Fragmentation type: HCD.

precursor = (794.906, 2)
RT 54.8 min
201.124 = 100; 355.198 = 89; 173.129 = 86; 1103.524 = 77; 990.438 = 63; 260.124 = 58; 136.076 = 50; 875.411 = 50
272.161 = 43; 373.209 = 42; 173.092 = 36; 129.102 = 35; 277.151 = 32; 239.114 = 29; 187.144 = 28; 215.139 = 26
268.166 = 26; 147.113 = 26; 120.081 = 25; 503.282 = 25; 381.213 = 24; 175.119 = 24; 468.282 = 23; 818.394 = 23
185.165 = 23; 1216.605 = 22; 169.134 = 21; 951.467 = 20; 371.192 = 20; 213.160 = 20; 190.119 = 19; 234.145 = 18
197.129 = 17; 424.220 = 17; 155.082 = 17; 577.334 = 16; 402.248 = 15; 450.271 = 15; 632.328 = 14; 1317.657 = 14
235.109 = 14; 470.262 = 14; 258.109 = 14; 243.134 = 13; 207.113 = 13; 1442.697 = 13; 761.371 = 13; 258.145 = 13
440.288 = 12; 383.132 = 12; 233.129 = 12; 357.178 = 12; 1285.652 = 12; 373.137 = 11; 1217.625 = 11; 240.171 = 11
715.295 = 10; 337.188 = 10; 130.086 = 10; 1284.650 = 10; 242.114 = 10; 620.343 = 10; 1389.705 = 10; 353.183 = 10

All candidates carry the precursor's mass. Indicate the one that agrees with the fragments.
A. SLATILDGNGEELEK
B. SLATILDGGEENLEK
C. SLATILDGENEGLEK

B
For the b and y ions, the match counts are 11 for A, 14 for B and 11 for C.

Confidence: confident
Peaks accounted for: 129.102 [y1-H2O+] | 130.086 [y1-NH3+] | 147.113 [y1+] | 155.082 [int(AT-H2O)] | 173.092 [int(AT)] | 173.129 [a2+] | 187.144 [int(TI-CO)] | 197.129 [int(TI-H2O)] | 201.124 [b2+] | 215.139 [int(TI)] | 243.134 [int(LE)] | 258.145 [y2-H2O+] | 272.161 [b3+] | 355.198 [b4-H2O+] | 357.178 [int(ENL)] | 373.137 [int(EEN)] | 373.209 [b4+] | 468.282 [b5-H2O+] | 503.282 [y4+] | 632.328 [y5+] | 761.371 [y6+] | 818.394 [y7+] | 875.411 [y8+] | 990.438 [y9+] | 1103.524 [y10+] | 1216.605 [y11+] | 1317.657 [y12+] | 1442.697 [b14+]